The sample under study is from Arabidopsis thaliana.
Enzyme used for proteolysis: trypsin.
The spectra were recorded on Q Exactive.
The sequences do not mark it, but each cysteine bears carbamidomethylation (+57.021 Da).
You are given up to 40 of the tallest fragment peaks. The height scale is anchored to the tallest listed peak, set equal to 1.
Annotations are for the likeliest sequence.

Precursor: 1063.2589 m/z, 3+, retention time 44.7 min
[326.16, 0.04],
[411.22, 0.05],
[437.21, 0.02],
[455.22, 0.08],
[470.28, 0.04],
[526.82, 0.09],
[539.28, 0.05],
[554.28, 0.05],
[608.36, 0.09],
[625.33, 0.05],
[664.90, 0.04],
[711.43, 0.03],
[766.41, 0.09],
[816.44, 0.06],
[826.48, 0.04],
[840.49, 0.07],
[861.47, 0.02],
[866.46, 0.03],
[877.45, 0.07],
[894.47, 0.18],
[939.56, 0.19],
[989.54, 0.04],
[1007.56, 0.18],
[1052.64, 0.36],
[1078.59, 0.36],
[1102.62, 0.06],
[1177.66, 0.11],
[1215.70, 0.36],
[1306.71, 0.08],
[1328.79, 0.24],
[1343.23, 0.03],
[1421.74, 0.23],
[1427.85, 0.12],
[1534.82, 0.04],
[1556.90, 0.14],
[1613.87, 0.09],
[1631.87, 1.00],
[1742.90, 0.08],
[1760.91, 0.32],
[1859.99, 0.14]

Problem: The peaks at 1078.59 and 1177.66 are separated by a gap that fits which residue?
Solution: Subtraction gives 99.07, which matches the residue mass of valine (V) (99.07).

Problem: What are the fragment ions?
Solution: 411.22 y3, 539.28 y4, 766.41 y6, 894.47 y7, 1007.56 y8, 1078.59 y9, 1177.66 y10, 1306.71 y11, 1421.74 y12, 1534.82 y13, 1631.87 y14, 816.44 y14++, 1760.91 y15, 1859.99 y16, 840.49 b7, 939.56 b8, 470.28 b8++, 1052.64 b9, 526.82 b9++, 1215.70 b10, 608.36 b10++, 1328.79 b11, 664.90 b11++, 1427.85 b12, 1556.90 b13, 877.45 y7-NH3, 989.54 y8-H2O, 1613.87 y14-H2O, 1742.90 y15-H2O, 554.28 int. PIDEV

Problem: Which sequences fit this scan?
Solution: LIQKDIEVLYLVEPIDEVAIQNLQTYK (confidence 99%)

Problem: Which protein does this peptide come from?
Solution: Heat shock protein 90-5, chloroplastic (HSP90-5, Q9SIF2), residues 554 to 580; number of other genes with the same peptide: 2.

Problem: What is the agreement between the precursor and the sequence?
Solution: The calculated m/z is 1063.2549, so the error is +3.8 ppm.